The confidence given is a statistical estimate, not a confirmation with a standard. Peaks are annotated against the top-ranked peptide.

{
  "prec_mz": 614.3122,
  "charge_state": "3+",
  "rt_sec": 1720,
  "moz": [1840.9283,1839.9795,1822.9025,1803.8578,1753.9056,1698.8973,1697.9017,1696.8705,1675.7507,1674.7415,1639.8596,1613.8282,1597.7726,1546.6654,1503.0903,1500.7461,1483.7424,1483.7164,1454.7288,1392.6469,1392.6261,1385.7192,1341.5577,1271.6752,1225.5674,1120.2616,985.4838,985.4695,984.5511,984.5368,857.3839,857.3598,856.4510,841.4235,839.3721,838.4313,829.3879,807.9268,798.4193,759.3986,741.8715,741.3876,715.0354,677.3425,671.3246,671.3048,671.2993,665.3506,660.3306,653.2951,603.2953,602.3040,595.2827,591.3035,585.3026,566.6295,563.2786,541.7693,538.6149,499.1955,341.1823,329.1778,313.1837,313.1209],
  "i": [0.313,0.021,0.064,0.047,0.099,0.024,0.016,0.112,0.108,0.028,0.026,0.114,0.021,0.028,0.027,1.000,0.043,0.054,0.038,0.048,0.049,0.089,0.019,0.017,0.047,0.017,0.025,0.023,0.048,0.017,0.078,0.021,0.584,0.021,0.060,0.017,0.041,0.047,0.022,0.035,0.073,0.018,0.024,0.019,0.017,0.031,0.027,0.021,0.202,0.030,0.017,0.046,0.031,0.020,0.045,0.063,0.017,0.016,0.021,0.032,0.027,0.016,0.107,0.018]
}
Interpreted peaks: 660.3306 = y8 | 759.3986 = y9 +V | 856.4510 = y10 +P | 984.5511 = y11 +K | 1271.6752 = y13 +TW | 1385.7192 = y15 +GG | 741.8715 = y16 2+ +N[Ammonia-loss] | 798.4193 = y17 2+ +I | 1696.8705 = y18 +T | 1753.9056 = y19 +G | 671.2993 = b8 | 857.3839 = b9 +W | 985.4695 = b10 +K | 541.7693 = b11 2+ +P | 591.3035 = b12 2+ +V | 1597.7726 = b18 | 313.1837 = y3-H2O | 585.3026 = y7-H2O | 741.3876 = y9-H2O | 838.4313 = y10-H2O | 341.1823 = b4-H2O | 653.2951 = b8-H2O | 839.3721 = b9-H2O | 829.3879 = a9 | 1840.9283 = parent
Rank 1: SGTIN[Ammonia-loss]GGTWKPVGGSGASPK [0.75]
Observed mass: 1839.915 Da

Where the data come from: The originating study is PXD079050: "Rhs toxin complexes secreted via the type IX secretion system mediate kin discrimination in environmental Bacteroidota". Sample source (organism): Chryseobacterium nematophagum. Sample conditions: material: culture supernatant (secreted proteins); genotype: wild type; time: overnight culture; extract: TCA precipitation. Proteolytic enzyme: trypsin. Mass spectrometer used: timsTOF HT.